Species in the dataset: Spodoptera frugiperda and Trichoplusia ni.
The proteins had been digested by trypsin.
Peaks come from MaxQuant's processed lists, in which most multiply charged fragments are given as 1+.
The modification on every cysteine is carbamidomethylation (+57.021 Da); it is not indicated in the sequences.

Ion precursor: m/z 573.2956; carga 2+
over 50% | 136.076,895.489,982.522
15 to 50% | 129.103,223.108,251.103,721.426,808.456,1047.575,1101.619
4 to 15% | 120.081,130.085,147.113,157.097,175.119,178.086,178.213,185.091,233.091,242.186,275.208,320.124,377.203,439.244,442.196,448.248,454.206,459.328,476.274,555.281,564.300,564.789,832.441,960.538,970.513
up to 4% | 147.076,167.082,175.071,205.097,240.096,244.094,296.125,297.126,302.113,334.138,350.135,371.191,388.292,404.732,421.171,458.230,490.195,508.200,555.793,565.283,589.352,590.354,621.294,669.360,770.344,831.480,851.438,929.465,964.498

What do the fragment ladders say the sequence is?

Precursor at m/z 573.2956 and 2+, hence neutral mass 1144.577 Da.

In the y series, reading runs from the C-terminus and begins at water plus a proton (19.018):
y1 147.113: +128.095 = K
y2 275.208: +128.095 = K
y3 388.292: +113.084 = L/I
y4 459.328: +71.036 = A
y6 721.426: +262.098 = a gap that could be D + F, or M + M
y7 808.456: +87.030 = S
y8 895.489: +87.033 = S
y9 982.522: +87.033 = S
Delta mass, final y ion to intact peptide (MH+): 163.06 = Y

What the steps support is YSSS(262.098 Da)ALKK; they leave the rest open. Any L could be I.

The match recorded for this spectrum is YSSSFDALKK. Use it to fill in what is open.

262.098 Da is FD, whose residues add up to 262.095.
The peptide's calculated mass is 1144.576 Da.

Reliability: 99%
Marked peaks: Imm-F = 120.081, y1-H2O = 129.103, y1-NH3 = 130.085, Imm-Y = 136.076, internal-SS-CO = 147.076, y1 = 147.113, internal-SS = 175.071, a2 = 223.108, b2-H2O = 233.091, internal-LK = 242.186, b2 = 251.103, y2 = 275.208, b3-H2O = 320.124, internal-FDA = 334.138, internal-SFD = 350.135, y3 = 388.292, y7(2+) = 404.732, internal-SFDA = 421.171, y8-H2O(2+) = 439.244, y8(2+) = 448.248, y4 = 459.328, precursor-NH3(2+) = 564.789, y6 = 721.426, y7 = 808.456, y8 = 895.489, y9 = 982.522